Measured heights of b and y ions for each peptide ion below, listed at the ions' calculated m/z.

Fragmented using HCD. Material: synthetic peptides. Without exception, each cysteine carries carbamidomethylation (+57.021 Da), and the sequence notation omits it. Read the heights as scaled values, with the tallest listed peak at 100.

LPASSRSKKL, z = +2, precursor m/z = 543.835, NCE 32
211.144; 5 b2
260.197; 8 y2
282.181; 2 b3
438.767; 2 y8(2+)
478.288; 20 b9(2+)
487.293; 100 y9(2+)
718.457; 2 y6
805.489; 12 y7
827.473; 9 b8
876.526; 27 y8
973.579; 14 y9

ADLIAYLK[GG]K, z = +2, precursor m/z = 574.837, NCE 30
147.113; 7 y1
187.071; 7 b2
300.155; 54 b3
389.251; 17 y2
413.239; 9 b4
425.263; 2 y6(2+)
484.277; 5 b5
502.335; 16 y3
647.340; 1 b6
665.398; 35 y4
736.435; 100 y5
849.519; 35 y6
962.603; 5 y7
1077.630; 1 y8

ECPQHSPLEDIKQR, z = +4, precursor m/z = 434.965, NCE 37
175.119; 32 y1
216.140; 12 y3(2+)
272.682; 56 y4(2+)
290.081; 12 b2
303.178; 56 y2
330.195; 6 y5(2+)
333.526; 1 y8(3+)
394.717; 4 y6(2+)
408.223; 5 y10(3+)
431.272; 100 y3
451.259; 4 y7(2+)
499.785; 24 y8(2+)
543.301; 13 y9(2+)
544.357; 52 y4
611.831; 4 y10(2+)
659.383; 50 y5
788.426; 54 y6
901.510; 24 y7
998.563; 46 y8
1085.595; 12 y9

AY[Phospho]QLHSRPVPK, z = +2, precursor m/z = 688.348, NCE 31
147.113; 21 y1
244.166; 100 y2
315.074; 24 b2
440.287; 14 y4
443.133; 47 b3
468.708; 12 b7(2+)
517.234; 9 b8(2+)
531.314; 22 y9(2+)
556.217; 6 b4
566.769; 41 b9(2+)
596.388; 11 y5
615.295; 10 b10(2+)
652.829; 9 y10(2+)
683.420; 58 y6
693.276; 25 b5
780.308; 4 b6
820.479; 76 y7
933.563; 29 y8
936.409; 21 b7
1132.530; 74 b9

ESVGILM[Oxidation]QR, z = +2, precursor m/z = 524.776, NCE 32
175.119; 6 y1
217.082; 16 b2
282.152; 5 y4(2+)
303.178; 12 y2
316.150; 2 b3
338.694; 4 y5(2+)
367.205; 3 y6(2+)
373.172; 5 b4
416.739; 7 y7(2+)
450.213; 29 y3
486.256; 1 b5
563.297; 100 y4
676.381; 19 y5
733.403; 95 y6
832.471; 14 y7
919.503; 3 y8

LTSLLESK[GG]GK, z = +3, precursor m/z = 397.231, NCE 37
147.113; 10 y1
204.134; 57 y2
215.139; 47 b2
267.156; 11 y4(2+)
302.171; 23 b3
415.255; 9 b4
446.272; 58 y3
533.304; 100 y4
662.347; 58 y5
775.431; 34 y6
888.515; 5 y7